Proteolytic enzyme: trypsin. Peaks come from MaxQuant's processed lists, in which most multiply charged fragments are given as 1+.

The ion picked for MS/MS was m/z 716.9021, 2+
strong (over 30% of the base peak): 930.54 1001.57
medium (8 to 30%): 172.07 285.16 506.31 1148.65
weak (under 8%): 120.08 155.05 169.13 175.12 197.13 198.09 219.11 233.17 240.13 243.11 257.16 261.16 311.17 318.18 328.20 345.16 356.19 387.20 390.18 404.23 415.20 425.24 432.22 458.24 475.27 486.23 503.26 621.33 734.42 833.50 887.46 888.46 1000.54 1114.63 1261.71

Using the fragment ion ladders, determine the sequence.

The precursor has m/z 716.9021 and charge 2+, which gives a neutral mass of 1431.790 Da.

y series from the C-terminal end, starting value H2O + H+ (19.018):
y1 175.12: +156.10 = R
y(n) 506.31: +331.19 = an unassigned stretch
y(n) 621.33: +115.02 = D
y(n) 734.42: +113.09 = L/I
y(n) 833.50: +99.08 = V
y(n) 930.54: +97.04 = P
y(n) 1001.57: +71.03 = A
y(n) 1148.65: +147.08 = F
What remains between the final y ion and the whole peptide (MH+)? 284.15 = a gap, perhaps F + H, or Q + R

b series read N-terminus first; origin at a proton (1.007):
b2 172.07: +171.06 = a gap, perhaps G + N
b3 285.16: +113.09 = L/I
b4 432.22: +147.06 = F
b5 503.26: +71.04 = A

What the steps support is {171.06}LFAPVLD{331.19}R; they leave the rest open. I and L are not distinguished.

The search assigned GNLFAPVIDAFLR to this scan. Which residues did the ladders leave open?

171.06: GN, 171.064 by calculation
331.19: AFL, 331.190 by calculation
Its calculated mass is 1431.787 Da, and the precursor gives 1431.790.

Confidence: 0.99
Fragment matches:
| m/z | ion |
|---|---|
| 175.12 | y1 |
| 506.31 | y4 |
| 621.33 | y5 |
| 734.42 | y6 |
| 833.50 | y7 |
| 930.54 | y8 |
| 1001.57 | y9 |
| 1148.65 | y10 |
| 172.07 | b2 |
| 285.16 | b3 |
| 432.22 | b4 |
| 503.26 | b5 |
| 155.05 | b2-NH3 |
| 415.20 | b4-NH3 |
| 486.23 | b5-NH3 |
| 257.16 | a3 |
| 404.23 | a4 |
| 475.27 | a5 |
| 169.13 | PV-CO internal |
| 197.13 | PV internal |
| 219.11 | FA internal |
| 233.17 | LF-CO internal |
| 261.16 | LF internal |
| 425.24 | PVID internal |
| 120.08 | imm(F) |